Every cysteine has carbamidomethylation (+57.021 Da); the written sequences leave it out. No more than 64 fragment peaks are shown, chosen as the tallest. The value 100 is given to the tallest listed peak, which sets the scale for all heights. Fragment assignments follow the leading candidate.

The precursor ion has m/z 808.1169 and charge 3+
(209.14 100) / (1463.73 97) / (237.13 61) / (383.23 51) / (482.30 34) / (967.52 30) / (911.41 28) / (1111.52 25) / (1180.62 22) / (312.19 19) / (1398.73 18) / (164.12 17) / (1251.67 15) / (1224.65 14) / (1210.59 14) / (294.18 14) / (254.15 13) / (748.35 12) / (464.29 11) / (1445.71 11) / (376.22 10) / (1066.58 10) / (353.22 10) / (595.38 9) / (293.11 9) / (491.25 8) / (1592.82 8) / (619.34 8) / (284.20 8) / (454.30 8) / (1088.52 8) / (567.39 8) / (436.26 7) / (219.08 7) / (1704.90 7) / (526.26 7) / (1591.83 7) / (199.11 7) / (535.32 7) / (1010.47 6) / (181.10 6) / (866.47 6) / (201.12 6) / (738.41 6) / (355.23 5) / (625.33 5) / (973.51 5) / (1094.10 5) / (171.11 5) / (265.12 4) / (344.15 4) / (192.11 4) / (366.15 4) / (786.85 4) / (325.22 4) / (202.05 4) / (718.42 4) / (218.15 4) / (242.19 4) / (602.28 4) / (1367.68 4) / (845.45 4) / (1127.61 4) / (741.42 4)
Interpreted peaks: 218.15 is y2 +AK, 376.22 is y4 +GT, 491.25 is y5 +D, 748.35 is y7 +EQ, 911.41 is y8 +Y, 1010.47 is y9 +V, 1111.52 is y10 +T, 1210.59 is y11 +V, 1463.73 is y14 +PGV, 1591.83 is y15 +K, 1704.90 is y16 +L, 237.13 is b2 +HV, 718.42 is b7, 201.12 is y2-NH3, 602.28 is y6-NH3, 1445.71 is y14-H2O, 1094.10 is b21-H2O++, 209.14 is a2, 171.11 is int. AV, 181.10 is int. PT-H2O, 199.11 is int. PT, 242.19 is int. LK, 254.15 is int. PGV, 265.12 is int. YE-CO, 284.20 is int. LAV, 293.11 is int. YE, 294.18 is int. PTL-H2O, 312.19 is int. PTL, 353.22 is int. PGVV, 383.23 is int. PTLA, 482.30 is int. PTLAV, 595.38 is int. PTLAVL
Shortlist: {"HVPTLAVLKPGVVTVYEQDGTAK": "confident"}
Modifications: none
Precursor error: +0.9 ppm
Bonds covered: 12 of 22
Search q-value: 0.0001
Order not fixed by the main ion series: H1-V2, P3-V7, P10-V12, E17-Q18, G20-T21, A22-K23

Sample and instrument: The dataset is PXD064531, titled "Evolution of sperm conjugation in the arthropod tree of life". Conditions of this sample: organism: Cuerna striata; material: spermatostyles (pooled from several males); extract: SDS-PAGE gel slice, in-gel tryptic digest; fraction: gel slice 3. The digesting enzyme was trypsin. Mass spectrometer used: Orbitrap Fusion Lumos.